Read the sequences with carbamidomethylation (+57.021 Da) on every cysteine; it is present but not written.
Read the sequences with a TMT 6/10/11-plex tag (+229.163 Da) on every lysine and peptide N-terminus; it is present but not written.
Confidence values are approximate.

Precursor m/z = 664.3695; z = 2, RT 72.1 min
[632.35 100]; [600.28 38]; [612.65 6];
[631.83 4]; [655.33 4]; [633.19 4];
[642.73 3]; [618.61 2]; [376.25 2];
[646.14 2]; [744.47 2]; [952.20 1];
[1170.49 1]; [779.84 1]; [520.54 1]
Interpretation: M(+15.99)GFEIEK, 90%
Intensity explained: 27%; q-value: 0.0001; Protein's organism: Mus musculus; Precursor neutral mass: 1326.724 Da
Fragment assignments: y(1) at 376.25 | y(3) at 618.61 | y(3)-H2O at 600.28 | prec-H2O++ at 655.33

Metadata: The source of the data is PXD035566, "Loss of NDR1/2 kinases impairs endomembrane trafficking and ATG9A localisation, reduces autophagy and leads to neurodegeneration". Sample source (organism): Mus musculus. Sample conditions: strain: C57BL/6J background; material: hippocampus; time: postnatal day 20; extract: total proteome (phospho-enrichment flow-through), high-pH reversed-phase fraction; tmt mix: 5 control and 5 Ndr1/2 double knockout hippocampi; fraction: high-pH fraction 4. Proteins were proteolysed with trypsin. Instrument: Orbitrap Eclipse (fragmentation by CID). MS2 resolution: low (0.5 m/z tolerance).